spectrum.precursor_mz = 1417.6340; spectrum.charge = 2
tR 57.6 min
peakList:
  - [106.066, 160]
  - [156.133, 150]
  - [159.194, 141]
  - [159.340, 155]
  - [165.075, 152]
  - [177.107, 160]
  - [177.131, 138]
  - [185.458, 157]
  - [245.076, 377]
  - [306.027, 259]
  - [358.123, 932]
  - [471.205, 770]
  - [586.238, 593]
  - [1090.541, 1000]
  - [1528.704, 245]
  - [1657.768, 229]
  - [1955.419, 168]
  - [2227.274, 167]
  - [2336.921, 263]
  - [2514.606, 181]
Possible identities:
  [Acetyl]-ADEIDFTTGDAGASSTYPMQC[Carbamidomethyl]SALRK, probability 60%
Explained peaks: 245.08 -> int. DE | 358.12 -> b3 | 471.21 -> b4 | 586.24 -> b5 | 1090.54 -> y9 | 1528.70 -> y13

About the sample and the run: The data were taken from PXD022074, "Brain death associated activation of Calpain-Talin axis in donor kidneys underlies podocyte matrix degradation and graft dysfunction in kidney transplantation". The sample was sourced from Homo sapiens. The study asks whether proteolytic degradation of podocyte cytoskeletal proteins in kidneys donated after brain death relates to post-transplant graft dysfunction. Pooled donor kidney biopsies from suboptimal and good outcome groups were separated by SDS-PAGE, and gel lanes were cut into slices for protein topography and migration analysis (PROTOMAP). Each pool was run in two aliquot lanes. The protease here was trypsin. The instrument used was Q Exactive HF.